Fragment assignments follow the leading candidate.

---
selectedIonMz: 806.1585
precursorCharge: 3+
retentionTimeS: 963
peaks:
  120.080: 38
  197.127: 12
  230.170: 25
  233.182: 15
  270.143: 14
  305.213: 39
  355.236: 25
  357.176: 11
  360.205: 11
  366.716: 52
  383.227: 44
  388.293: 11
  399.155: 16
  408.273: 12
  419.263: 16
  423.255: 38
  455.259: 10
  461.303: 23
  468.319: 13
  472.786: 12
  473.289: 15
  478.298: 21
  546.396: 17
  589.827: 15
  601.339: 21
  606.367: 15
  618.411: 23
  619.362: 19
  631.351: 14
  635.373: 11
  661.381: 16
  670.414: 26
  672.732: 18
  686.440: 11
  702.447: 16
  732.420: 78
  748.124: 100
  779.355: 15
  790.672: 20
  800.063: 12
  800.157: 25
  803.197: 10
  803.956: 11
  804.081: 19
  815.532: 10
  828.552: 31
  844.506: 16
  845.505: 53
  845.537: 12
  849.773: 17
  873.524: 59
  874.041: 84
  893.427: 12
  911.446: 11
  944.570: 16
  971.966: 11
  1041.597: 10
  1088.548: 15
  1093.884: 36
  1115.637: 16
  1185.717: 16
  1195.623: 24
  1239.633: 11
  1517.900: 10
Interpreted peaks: 670.41 -> y7 | 419.26 -> b1 | 661.38 -> b3 | 732.42 -> b4 | 845.51 -> b5 | 944.57 -> b6 | 874.04 -> b10++ | 800.16 -> parent-H2O+++ | 270.14 -> internal PTA | 355.24 -> internal ALIG | 357.18 -> internal VQE | 383.23 -> internal PTAL | 702.45 -> internal K(+304.21)PTA | 305.21 -> whole tag
Likeliest peptide: (+304.21)-NLEAIVQEIK(+304.21)PTALIGV
Chance of being right: 90%
Modified residues: a TMTpro tag on the N-terminus and a TMTpro tag on K10; Explained intensity: 32%; Cleavages seen: 6 of 16; Specificity: one end was not made by the enzyme; Stretches of unproven order: L2-E3, Q7-K10, P11-V17

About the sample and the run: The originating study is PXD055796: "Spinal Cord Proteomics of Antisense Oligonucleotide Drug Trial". The analysed material came from Homo sapiens. Conditions of this sample: run type: fraction series; material: spinal cord tissue; extract: high-pH reversed-phase peptide fraction; fraction: 24. The digesting enzyme was trypsin. MS instrument: Orbitrap Astral | fragmentation: HCD.